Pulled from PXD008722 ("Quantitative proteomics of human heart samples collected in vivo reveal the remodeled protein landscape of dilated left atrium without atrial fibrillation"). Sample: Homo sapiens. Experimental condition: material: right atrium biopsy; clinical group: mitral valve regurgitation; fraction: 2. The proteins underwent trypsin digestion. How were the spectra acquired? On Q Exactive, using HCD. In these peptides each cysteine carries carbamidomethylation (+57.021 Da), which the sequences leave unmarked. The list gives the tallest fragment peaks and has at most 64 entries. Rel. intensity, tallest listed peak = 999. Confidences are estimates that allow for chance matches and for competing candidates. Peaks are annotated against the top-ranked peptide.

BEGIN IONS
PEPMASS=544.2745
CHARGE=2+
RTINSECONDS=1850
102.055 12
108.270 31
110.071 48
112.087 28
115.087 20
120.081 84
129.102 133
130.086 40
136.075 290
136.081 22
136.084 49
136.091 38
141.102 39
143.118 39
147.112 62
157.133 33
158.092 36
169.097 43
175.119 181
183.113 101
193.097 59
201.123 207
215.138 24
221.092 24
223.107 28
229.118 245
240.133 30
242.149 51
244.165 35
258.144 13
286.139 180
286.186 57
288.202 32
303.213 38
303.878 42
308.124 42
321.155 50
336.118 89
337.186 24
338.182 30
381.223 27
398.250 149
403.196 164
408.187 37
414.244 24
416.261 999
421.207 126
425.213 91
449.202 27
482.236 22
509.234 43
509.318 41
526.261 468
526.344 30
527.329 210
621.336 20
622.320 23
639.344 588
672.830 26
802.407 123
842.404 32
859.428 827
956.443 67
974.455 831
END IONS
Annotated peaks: 175.119: y(1) +R, 338.182: y(2) +Y, 425.213: y(3) +S, 526.261: y(4) +T, 639.344: y(5) +I, 802.407: y(6) +Y, 859.428: y(7) +G, 974.455: y(8) +D, 229.118: b(2) +ID, 286.139: b(3) +G, 449.202: b(4) +Y, 158.092: y(1)-NH3, 321.155: y(2)-NH3, 408.187: y(3)-NH3, 509.234: y(4)-NH3, 621.336: y(5)-H2O, 622.320: y(5)-NH3, 842.404: y(7)-NH3, 956.443: y(8)-H2O, 201.123: a(2), 258.144: a(3), 421.207: a(4), 193.097: int. GY-CO, 215.138: int. IT, 221.092: int. GY, 336.118: int. DGY, 112.087: Imm-R-NH3, 136.075: Imm-Y
Match: IDGYITSYR - secure
PTMs: none | Formula: C49H74N12O16 | Calculated mass: 1086.5346 Da | Share of listed intensity explained: 62% | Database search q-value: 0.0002 | Protein: Titin (TTN, Q8WZ42) | Precursor neutral mass: 1086.534 Da | Residues whose order the peaks leave open: none